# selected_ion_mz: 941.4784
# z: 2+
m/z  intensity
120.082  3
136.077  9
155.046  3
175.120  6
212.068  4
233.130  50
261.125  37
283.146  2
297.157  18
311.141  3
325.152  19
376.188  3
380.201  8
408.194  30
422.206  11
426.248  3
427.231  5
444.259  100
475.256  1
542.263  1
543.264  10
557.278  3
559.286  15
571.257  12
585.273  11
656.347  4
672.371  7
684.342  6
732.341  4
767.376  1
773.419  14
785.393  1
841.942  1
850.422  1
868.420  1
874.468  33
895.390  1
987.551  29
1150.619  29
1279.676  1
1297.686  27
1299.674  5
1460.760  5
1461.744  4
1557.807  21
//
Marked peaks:
  444.259 y4+
  233.130 int(PY-CO)
  261.125 int(PY)
  874.468 y8+
  408.194 int(PYF)
  1150.619 y10+
  987.551 y9+
  1297.686 y11+
  1557.807 y13+
  325.152 b4+
  297.157 a4+
  559.286 y5+
  773.419 y7+
  571.257 int(PYFY)
  422.206 b5+
  585.273 b6+
  136.077 imm. Y
  672.371 y6+
  684.342 int(PYFYL)
  175.120 y1+
  1460.760 y12+
  427.231 y4-NH3+
  732.341 b7+
  212.068 b3+
  311.141 int(YF)
  120.082 imm. F
  426.248 y4-H2O+
  155.046 b2+
  557.278 a6+
  283.146 int(YF-CO)
  785.393 int(PYFYLT)
  542.263 y5-NH3+
  1279.676 y11-H2O+
Best match: GN(-nh3)GIPYFYLTTLDPTAR
Posterior probability: 70%
Competing matches: none

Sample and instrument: The material is from Arabidopsis thaliana. Sample details: strain: Col-0; genotype: wild type; material: seedlings (cotyledons); treatment: lincomycin; time: 6 days after sowing; extract: soluble protein fraction. The proteins underwent trypsin digestion. The data come from Q Exactive.